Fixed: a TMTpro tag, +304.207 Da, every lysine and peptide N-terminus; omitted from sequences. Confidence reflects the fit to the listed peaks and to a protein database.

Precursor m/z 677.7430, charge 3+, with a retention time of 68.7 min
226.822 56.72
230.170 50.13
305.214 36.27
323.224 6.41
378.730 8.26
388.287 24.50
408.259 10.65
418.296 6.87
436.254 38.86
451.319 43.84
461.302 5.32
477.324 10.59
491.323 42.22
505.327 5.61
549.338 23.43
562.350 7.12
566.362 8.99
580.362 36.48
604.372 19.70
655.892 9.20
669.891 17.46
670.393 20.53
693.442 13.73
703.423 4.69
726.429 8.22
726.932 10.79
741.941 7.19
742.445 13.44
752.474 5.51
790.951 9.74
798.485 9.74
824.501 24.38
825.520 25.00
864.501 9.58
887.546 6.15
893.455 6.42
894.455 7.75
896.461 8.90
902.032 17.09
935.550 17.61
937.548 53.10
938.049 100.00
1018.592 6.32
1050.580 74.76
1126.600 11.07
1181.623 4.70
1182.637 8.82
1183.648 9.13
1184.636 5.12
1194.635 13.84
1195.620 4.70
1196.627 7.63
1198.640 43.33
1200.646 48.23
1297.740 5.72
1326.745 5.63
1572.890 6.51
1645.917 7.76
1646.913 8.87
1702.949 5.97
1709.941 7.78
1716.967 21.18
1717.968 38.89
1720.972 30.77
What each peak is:
305.214 → cleaved tag
408.259 → a1
436.254 → b1
451.319 → y1
491.323 → b3²⁺
549.338 → b2
562.350 → y2-H2O
580.362 → y2
604.372 → b5²⁺
669.891 → b6²⁺
670.393 → b6²⁺ iso1
693.442 → y3
726.429 → b7²⁺
726.932 → b7²⁺ iso1
741.941 → y7²⁺
790.951 → b8²⁺
798.485 → y8²⁺
1050.580 → y6
Match: MLKPEMIEK [near certain, 99%]
Elemental formula: C73[13C]21H162N14[15N]6O23S2 | Monoisotopic mass: 2030.2090 Da | Bonds covered: 7 of 8 | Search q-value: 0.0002

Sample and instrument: The proteins were cleaved with trypsin. Instrument | Orbitrap Fusion Lumos.